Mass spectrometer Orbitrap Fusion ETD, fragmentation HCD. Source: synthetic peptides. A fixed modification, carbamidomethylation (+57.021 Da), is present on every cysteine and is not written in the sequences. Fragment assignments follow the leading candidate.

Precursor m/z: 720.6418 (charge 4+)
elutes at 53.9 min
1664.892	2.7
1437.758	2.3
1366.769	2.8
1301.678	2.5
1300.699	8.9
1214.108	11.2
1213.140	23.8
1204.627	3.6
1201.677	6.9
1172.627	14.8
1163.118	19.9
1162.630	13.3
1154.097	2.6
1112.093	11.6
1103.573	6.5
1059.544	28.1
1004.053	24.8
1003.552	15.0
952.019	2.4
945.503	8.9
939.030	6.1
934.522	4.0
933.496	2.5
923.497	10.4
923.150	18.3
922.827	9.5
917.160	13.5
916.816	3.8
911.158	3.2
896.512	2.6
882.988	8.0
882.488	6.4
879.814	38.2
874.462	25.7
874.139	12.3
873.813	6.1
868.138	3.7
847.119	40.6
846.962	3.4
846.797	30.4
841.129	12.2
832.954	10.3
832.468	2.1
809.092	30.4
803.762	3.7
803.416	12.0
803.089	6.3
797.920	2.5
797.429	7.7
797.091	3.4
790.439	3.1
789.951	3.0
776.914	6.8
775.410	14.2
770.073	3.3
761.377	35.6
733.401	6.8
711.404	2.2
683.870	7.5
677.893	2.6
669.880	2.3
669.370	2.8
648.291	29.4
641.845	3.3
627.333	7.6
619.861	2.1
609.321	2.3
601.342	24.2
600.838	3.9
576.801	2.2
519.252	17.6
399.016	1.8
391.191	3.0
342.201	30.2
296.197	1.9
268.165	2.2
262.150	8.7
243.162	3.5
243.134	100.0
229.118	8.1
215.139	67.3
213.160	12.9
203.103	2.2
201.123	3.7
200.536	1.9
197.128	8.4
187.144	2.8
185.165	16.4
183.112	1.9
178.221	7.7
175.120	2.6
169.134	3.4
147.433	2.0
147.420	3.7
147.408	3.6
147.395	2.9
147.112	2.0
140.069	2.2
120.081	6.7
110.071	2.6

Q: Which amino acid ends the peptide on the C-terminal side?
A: R = arginine.

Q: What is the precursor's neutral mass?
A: The expression (m/z − 1.00728) × 4 evaluates to 2878.538 Da.

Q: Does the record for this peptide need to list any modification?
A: No.

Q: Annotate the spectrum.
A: 175.120 y1 | 262.150 y2 | 391.191 y3 | 519.252 y4 | 648.291 y5 | 761.377 y6 | 874.462 y7 | 945.503 y8 | 1059.544 y9 | 1172.627 y10 | 1300.699 y11 | 1437.758 y12 | 832.468 y14^2+ | 896.512 y15^2+ | 1004.053 y17^2+ | 1112.093 y19^2+ | 1162.630 y20^2+ | 775.410 y20^3+ | 1213.140 y21^2+ | 809.092 y21^3+ | 846.797 y22^3+ | 879.814 y23^3+ | 922.827 y24^3+ | 243.134 b2 | 342.201 b3 | 790.439 b14^2+ | 1003.552 b18^2+ | 669.370 b18^3+ | 641.845 y11-H2O^2+ | 952.019 y16-NH3^2+ | 1103.573 y19-NH3^2+ | 1154.097 y20-NH3^2+ | 1204.627 y21-NH3^2+ | 215.139 a2 | 185.165 internal-VL-CO | 201.123 internal-EV-CO | 203.103 internal-TT | 213.160 internal-VL | 229.118 internal-EV | 110.071 immonium H | 847.119 y22^3+ M+1 | 923.150 y24^3+ M+1 | 923.497 y24^3+ M+2 | 1163.118 y20^2+ M+1

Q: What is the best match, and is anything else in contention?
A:
* IEVLTTTDSQKLLHQLNALLEQESR: 99%